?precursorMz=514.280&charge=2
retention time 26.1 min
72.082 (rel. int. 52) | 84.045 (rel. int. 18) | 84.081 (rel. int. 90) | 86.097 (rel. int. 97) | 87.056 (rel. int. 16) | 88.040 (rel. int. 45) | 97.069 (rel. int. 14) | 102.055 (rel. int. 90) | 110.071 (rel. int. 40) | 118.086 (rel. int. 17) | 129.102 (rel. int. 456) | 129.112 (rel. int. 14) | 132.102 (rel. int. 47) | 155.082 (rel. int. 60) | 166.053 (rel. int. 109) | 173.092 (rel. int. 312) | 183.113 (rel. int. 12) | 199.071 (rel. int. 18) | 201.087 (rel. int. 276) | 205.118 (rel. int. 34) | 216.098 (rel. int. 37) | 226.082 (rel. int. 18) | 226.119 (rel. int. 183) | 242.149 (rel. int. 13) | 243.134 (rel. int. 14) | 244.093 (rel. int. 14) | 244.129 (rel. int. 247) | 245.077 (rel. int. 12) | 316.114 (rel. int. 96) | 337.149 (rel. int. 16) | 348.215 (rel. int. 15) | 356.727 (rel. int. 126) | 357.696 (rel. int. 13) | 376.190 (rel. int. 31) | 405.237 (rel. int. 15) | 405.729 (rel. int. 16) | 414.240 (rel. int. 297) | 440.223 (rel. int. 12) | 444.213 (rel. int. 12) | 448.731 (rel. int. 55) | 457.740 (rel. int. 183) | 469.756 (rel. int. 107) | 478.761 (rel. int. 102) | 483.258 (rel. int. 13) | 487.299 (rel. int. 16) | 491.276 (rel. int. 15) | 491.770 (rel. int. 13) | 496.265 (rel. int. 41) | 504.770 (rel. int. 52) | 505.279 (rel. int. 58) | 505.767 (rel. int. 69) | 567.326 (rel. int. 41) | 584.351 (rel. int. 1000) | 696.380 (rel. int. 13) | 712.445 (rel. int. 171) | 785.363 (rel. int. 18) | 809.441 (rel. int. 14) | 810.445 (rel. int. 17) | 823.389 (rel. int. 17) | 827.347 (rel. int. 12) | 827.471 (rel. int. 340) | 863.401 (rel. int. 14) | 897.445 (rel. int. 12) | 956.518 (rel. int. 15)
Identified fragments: 132.102 (y1), 487.299 (y4), 584.351 (y5), 712.445 (y6), 356.727 (y6++), 827.471 (y7), 414.240 (y7++), 956.518 (y8), 478.761 (y8++), 201.087 (b2), 316.114 (b3), 444.213 (b4), 448.731 (b8++), 242.149 (y2-H2O), 243.134 (y2-NH3), 567.326 (y5-NH3), 348.215 (y6-NH3++), 810.445 (y7-NH3), 405.237 (y7-H2O++), 405.729 (y7-NH3++), 469.756 (y8-H2O++), 376.190 (b7-NH3++), 440.223 (b8-NH3++), 173.092 (a2), 505.279 (prec-H2O++), 505.767 (prec-NH3++), 244.129 (internal DK), 245.077 (internal ED), 84.045 (Imm-E-H2O), 84.081 (Imm-K-NH3), 86.097 (Imm-L/I), 88.040 (Imm-D), 102.055 (Imm-E), 129.112 (Imm-R)
Sequence: AEDKPRAQL
How sure: 0.99
Chemical formula: C43H74N14O15; Calculated mass: 1026.5458 Da; Cleavages seen: 6 of 8; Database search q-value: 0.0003; From protein: RNA polymerase II elongation factor ELL (ELL, P55199); Position in protein: 462-470; Order taken from the database: R6-Q8

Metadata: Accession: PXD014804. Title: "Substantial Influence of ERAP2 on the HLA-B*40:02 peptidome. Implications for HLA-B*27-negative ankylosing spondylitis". The sample comes from Homo sapiens. Sample conditions: strain: HMy2.C1R transfected with HLA-B*40:02; material: B lymphoblastoid cells; extract: HLA class I-bound peptides (W6/32 immunoaffinity, acid elution). Data were acquired on peptides that had not been treated with a protease. Peptides were fragmented with HCD and the spectra were recorded on Q Exactive.